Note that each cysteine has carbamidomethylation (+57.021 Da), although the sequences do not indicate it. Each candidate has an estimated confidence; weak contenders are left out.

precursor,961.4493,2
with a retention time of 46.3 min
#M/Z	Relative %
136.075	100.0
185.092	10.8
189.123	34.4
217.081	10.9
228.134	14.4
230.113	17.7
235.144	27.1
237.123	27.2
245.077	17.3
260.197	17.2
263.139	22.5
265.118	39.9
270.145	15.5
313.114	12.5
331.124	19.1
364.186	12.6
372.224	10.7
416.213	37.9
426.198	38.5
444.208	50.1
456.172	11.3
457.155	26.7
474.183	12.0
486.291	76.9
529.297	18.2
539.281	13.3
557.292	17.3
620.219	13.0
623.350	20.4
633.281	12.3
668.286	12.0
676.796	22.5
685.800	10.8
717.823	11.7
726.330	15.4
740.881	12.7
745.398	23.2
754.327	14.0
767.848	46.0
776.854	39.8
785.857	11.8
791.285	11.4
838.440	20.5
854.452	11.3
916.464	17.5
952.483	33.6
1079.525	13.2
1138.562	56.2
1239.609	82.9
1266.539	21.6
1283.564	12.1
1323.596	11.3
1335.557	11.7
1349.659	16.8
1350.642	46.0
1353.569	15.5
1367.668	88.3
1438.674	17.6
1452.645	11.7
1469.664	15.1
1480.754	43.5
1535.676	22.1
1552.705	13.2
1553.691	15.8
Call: QTDEYGNPVHAASVTYVA [highly likely]
Modifications: none
Molecular formula: C84H124N22O30
Theoretical neutral mass: 1920.8854 Da
Error: -0.7 ppm
Intensity explained: 29%
Cleavages seen: 7 of 17
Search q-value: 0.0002
Order not fixed by the main ion series: Q1-T2, D3-E4, Y5-A12, V17-A18
Peak annotations:
mz,ion
136.075,Imm-Y
189.123,y2
230.113,b2
364.186,int VTY
456.172,b4-H2O
457.155,b4-NH3
474.183,b4
620.219,b5-NH3
633.281,b12-H2O++
676.796,b13-H2O++
685.800,b13++
726.330,b14-H2O++
776.854,b15-H2O++
785.857,b15++
791.285,b7-NH3
1266.539,b12-NH3
1283.564,b12
1353.569,b13-NH3
1452.645,b14-NH3
1469.664,b14
1552.705,b15-H2O
1553.691,b15-NH3

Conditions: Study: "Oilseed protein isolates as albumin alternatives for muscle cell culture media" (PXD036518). Alkaline extraction (pH 12.5), acid precipitation (pH 4.5), resolubilization at pH 7.2, 3 kDa ultrafiltration; DTT/IAA, S-trap trypsin digestion; nanoLC C18 100-min gradient, Orbitrap Exploris 480 DDA. Conditions of this sample: organism: Glycine max; material: soybean protein isolate; extract: alkaline extraction, acid precipitation, soluble at pH 7.2, ultrafiltration 3 kDa. Digestion: trypsin. Fragment spectra were generated by HCD and measured on Orbitrap Exploris 480.